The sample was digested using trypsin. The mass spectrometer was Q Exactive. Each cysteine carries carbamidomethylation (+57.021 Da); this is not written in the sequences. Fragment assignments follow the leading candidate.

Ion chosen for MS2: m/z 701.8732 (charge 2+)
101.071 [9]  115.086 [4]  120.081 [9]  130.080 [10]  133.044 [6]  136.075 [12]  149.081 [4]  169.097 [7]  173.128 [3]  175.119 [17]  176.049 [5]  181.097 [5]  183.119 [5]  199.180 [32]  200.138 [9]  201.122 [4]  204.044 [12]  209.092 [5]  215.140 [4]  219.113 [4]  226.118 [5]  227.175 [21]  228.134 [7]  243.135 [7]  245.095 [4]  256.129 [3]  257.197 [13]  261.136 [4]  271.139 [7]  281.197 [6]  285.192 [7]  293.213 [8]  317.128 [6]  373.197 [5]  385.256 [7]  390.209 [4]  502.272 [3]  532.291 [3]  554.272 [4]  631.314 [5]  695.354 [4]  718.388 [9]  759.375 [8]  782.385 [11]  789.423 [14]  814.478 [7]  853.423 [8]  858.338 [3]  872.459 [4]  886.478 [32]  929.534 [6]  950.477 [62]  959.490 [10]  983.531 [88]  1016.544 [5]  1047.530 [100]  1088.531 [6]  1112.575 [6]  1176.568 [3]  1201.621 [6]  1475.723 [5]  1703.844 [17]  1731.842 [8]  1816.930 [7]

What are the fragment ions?
175.12 [y1], 385.26 [y3], 532.29 [y4], 695.35 [y5], 782.39 [y6], 853.42 [y7], 950.48 [y8], 1047.53 [y9], 1176.57 [y10], 227.18 [b2], 718.39 [y6-64], 789.42 [y7-64], 886.48 [y8-64], 983.53 [y9-64], 1112.58 [y10-64], 199.18 [a2], 256.13 [int(PAS)], 136.08 [immonium Y]

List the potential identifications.
  ILEPPASYM[+15.9949]PIR (near certain)